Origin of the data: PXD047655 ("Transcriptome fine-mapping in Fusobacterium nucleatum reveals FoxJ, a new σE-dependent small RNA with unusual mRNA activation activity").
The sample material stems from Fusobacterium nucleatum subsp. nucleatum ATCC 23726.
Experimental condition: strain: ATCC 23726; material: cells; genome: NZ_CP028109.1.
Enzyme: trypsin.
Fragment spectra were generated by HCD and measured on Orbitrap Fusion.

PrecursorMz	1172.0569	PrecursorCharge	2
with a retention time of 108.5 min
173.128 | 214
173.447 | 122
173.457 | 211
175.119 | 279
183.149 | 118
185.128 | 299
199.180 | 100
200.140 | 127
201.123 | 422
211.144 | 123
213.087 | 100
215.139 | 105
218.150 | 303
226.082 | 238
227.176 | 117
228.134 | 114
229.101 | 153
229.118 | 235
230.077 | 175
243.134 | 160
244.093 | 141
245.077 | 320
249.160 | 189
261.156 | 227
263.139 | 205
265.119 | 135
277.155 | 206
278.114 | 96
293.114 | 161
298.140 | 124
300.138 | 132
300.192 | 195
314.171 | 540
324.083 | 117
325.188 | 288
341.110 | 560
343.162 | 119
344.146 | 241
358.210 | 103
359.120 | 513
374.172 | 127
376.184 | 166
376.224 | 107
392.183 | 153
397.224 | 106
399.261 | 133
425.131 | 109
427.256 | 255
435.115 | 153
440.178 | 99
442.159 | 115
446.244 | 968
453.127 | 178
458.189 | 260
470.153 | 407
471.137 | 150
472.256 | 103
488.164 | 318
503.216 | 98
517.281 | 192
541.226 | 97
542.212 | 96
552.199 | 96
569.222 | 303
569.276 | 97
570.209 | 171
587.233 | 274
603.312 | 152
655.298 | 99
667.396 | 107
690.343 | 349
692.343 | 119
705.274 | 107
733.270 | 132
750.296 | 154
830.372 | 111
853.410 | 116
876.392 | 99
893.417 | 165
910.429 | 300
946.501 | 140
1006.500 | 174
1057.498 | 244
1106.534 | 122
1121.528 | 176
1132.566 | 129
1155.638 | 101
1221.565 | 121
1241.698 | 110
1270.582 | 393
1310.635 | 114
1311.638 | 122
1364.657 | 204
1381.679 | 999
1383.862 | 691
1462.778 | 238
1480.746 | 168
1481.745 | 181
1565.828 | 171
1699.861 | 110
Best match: ENDEVYIVPLNFGYSNIDNK (confidence 0.99)
PTMs: none; Calculated mass: 2342.1067 Da; Bond coverage: 14 of 19; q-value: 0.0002; Precursor neutral mass: 2342.099 Da; Order not fixed by the main ion series: E1-N2, P9-N11, N16-I17, N19-K20
Fragment assignments:
m/z 226.082: b2-H2O
m/z 244.093: b2
m/z 261.156: y2
m/z 325.188: int PLN
m/z 341.110: b3-H2O
m/z 343.162: int NID
m/z 344.146: int DEV
m/z 359.120: b3
m/z 374.172: int EVY-H2O
m/z 376.184: y3
m/z 376.224: int VYI
m/z 392.183: int EVY
m/z 458.189: int NDEV
m/z 470.153: b4-H2O
m/z 471.137: b4-NH3
m/z 472.256: int PLNF
m/z 488.164: b4
m/z 569.222: b5-H2O
m/z 570.209: b5-NH3
m/z 587.233: b5
m/z 603.312: y5
m/z 690.343: y6
m/z 692.343: int PLNFGY
m/z 733.270: b6-NH3
m/z 750.296: b6
m/z 853.410: y7
m/z 910.429: y8
m/z 1057.498: y9
m/z 1364.657: y12-NH3
m/z 1381.679: y12
m/z 1480.746: y13
m/z 1481.745: y13 isotope